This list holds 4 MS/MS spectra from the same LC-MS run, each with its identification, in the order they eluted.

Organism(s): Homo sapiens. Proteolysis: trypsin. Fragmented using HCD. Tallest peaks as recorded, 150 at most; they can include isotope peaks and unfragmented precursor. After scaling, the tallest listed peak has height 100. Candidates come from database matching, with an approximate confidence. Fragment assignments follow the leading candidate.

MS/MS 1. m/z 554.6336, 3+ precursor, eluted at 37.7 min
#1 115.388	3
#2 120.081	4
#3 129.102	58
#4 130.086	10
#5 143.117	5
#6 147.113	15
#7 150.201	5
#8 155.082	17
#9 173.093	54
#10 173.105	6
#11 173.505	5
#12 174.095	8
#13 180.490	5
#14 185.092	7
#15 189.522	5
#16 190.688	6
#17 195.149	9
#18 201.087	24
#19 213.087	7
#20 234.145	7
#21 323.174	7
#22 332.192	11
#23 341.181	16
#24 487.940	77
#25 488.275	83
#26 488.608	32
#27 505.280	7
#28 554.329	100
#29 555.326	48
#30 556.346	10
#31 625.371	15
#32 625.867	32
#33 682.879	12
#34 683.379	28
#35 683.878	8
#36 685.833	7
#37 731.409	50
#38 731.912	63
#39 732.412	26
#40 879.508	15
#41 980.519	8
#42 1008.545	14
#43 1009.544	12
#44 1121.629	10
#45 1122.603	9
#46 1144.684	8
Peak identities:
mz,ion
147.113,y1
234.145,y2
879.508,y8
1008.545,y9
1121.629,y10
625.371,y11²⁺
682.879,y12²⁺
731.409,y13²⁺
487.940,y13³⁺
201.087,b2
129.102,y1-H2O
130.086,y1-NH3
488.275,y5-NH3
173.093,a2
185.092,int(PD-CO)
213.087,int(PD)
341.181,int(PDK)
120.081,imm. F
174.095,a2 iso1
731.912,y13²⁺ iso1
732.412,y13²⁺ iso2
1009.544,y9 iso1
Putative peptide: AEPDKIEAFRASLSK (almost certain, 99%)
Mods: none
Calculated monoisotopic mass: 1660.8784 Da
Mass error: +0.3 ppm
Share of listed intensity explained: 60%
Species: Homo sapiens
Order taken from the database: A1-E2, A8-L13

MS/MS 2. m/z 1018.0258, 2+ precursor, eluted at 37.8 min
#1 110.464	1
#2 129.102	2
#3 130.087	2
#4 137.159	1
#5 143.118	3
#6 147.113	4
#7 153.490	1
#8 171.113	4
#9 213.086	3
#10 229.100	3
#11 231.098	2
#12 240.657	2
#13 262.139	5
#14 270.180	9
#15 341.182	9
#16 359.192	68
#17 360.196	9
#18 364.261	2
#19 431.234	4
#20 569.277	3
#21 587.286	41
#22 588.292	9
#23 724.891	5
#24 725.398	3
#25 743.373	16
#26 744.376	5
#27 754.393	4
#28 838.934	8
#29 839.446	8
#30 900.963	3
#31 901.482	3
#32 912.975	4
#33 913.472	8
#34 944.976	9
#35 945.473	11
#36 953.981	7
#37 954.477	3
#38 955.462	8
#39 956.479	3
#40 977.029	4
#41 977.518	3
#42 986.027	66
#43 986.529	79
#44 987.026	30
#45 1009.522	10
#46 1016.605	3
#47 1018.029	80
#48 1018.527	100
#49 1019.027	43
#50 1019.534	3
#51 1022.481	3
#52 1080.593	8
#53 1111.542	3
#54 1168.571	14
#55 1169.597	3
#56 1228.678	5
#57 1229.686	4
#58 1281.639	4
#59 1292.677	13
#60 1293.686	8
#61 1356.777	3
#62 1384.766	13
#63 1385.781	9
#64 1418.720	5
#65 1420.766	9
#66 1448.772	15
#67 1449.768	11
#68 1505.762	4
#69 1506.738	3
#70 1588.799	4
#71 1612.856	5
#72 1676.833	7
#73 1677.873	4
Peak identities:
mz,ion
147.113,y1
262.139,y2
359.192,y3
587.286,y5
743.373,y7
955.462,y9
1111.542,y10
1168.571,y11
1281.639,y12
1418.720,y13
1505.762,y14
171.113,b2
270.180,b3
754.393,b7
1080.593,b10
1292.677,b12
1448.772,b14
724.891,b14²⁺
1676.833,b16
838.934,b16²⁺
944.976,b18²⁺
129.102,y1-H2O
130.087,y1-NH3
341.182,y3-H2O
569.277,y5-H2O
1588.799,y15-CH4SO
1016.605,b10-CH4SO
1228.678,b12-CH4SO
1384.766,b14-CH4SO
1612.856,b16-CH4SO
143.118,a2
1420.766,a14
986.027,p-CH4SO²⁺
1009.522,p-NH3²⁺
1018.029,p²⁺
213.086,int(PD)
229.100,int(PM)
360.196,int(VLM[+15.9949])
588.292,y5 iso1
725.398,b14²⁺ iso1
744.376,y7 iso1
945.473,b18²⁺ iso1
986.529,p-CH4SO²⁺ iso1
987.026,p-CH4SO²⁺ iso2
1018.527,p²⁺ iso1
1019.027,p²⁺ iso2
1019.534,p²⁺ iso3
1229.686,b12-CH4SO iso1
1293.686,b12 iso1
1385.781,b14-CH4SO iso1
1449.768,b14 iso1
Putative peptide: AVVLM[+15.9949]SHLGRPDGVPMPDK (almost certain, 99%)
Mods: oxidation on M5
Calculated monoisotopic mass: 2034.0391 Da
Mass error: -1.0 ppm
Share of listed intensity explained: 91%
Species: Homo sapiens
Order taken from the database: A1-V2, L4-M5, P11-D12, G13-V14, P15-M16

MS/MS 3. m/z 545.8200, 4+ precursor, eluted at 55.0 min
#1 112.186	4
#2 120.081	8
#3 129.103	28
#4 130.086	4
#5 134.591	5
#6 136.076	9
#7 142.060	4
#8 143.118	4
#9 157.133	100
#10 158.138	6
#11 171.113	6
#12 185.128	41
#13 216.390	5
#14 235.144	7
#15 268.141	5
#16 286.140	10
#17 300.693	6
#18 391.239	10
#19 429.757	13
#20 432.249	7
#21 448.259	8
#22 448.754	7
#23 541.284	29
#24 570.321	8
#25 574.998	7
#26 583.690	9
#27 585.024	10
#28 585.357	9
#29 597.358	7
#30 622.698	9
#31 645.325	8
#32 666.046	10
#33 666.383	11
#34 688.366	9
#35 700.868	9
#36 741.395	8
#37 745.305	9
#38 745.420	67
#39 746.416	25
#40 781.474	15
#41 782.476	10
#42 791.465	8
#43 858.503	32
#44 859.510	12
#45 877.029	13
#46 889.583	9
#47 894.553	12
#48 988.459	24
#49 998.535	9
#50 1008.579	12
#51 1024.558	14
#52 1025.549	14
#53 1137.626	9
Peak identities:
mz,ion
432.249,y4
745.420,y8
858.503,y9
429.757,y9²⁺
622.698,y18³⁺
185.128,b2
1024.558,b9
1137.626,b10
129.103,y1-H2O
130.086,y1-NH3
1008.579,b20-NH3²⁺
157.133,a2
143.118,int(LG-CO)
171.113,int(LG)
286.140,int(VAD)
120.081,imm. F
158.138,a2 iso1
746.416,y8 iso1
859.510,y9 iso1
Putative peptide: ALENPVRPFLAILGGAKVADK via the M+1 peak (highly likely, 90%)
Mods: none
Calculated monoisotopic mass: 2178.2525 Da
Share of listed intensity explained: 56%
Species: Homo sapiens
Order taken from the database: A1-L2, N4-F9, A11-I12, G14-K17, V18-K21

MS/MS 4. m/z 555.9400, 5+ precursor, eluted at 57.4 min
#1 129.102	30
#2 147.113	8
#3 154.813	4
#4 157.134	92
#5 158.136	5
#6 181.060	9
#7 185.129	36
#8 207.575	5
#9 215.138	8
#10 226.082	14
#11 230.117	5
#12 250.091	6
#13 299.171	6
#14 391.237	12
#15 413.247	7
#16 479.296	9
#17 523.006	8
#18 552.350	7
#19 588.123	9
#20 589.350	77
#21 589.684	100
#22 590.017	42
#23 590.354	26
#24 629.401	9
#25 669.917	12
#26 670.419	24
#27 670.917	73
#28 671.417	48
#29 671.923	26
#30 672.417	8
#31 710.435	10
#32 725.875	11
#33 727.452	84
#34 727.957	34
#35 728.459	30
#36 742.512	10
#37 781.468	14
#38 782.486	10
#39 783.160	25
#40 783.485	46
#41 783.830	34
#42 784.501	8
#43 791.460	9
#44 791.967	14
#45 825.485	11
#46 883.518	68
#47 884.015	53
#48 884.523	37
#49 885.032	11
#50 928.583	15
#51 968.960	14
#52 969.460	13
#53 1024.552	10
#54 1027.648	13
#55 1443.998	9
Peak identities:
mz,ion
147.113,y1
742.512,y6
928.583,y8
1027.648,y9
670.917,y13²⁺
727.452,y14²⁺
523.006,y15³⁺
783.160,y22³⁺
185.129,b2
1024.552,b9
129.102,y1-H2O
157.134,a2
299.171,int(LGGA)
710.435,int(PVRPFL)
158.136,a2 iso1
671.417,y13²⁺ iso1
671.923,y13²⁺ iso2
727.957,y14²⁺ iso1
728.459,y14²⁺ iso2
Putative peptide: ALENPVRPFLAILGGAKVADKIQLIK via the M+1 peak (highly likely, 90%)
Mods: none
Calculated monoisotopic mass: 2773.6582 Da
Share of listed intensity explained: 43%
Species: Homo sapiens
Order taken from the database: A1-L2, E3-N4, P5-F9, L10-A11, G14-K17, A19-D20, K21-I25